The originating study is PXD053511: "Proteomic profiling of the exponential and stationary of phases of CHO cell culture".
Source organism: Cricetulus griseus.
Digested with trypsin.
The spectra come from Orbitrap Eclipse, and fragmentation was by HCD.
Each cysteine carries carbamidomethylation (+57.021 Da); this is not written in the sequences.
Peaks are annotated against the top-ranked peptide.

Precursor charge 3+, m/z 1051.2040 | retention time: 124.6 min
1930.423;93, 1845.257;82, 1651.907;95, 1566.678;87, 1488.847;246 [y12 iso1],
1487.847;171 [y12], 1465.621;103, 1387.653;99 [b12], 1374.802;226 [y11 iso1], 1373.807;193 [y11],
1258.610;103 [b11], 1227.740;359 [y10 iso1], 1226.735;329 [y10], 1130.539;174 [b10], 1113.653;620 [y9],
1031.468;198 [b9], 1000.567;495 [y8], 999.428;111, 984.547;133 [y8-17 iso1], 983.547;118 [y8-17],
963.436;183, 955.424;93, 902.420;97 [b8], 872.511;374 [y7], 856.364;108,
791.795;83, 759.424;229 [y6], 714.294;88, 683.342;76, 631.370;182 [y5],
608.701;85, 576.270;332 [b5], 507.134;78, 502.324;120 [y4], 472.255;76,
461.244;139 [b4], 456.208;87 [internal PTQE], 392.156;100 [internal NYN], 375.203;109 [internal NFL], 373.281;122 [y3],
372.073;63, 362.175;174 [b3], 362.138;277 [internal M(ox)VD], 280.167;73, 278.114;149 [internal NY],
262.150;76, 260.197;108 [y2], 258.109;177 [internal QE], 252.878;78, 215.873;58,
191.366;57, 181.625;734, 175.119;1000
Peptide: TLM(ox)VDPTQEVQENYNFLLQLQEELLK
Confidence in the match: near certain
Monoisotopic mass: 3150.5795 Da
Residues whose order the peaks leave open: T1-M3, P6-Q8, N13-Y14, L25-K26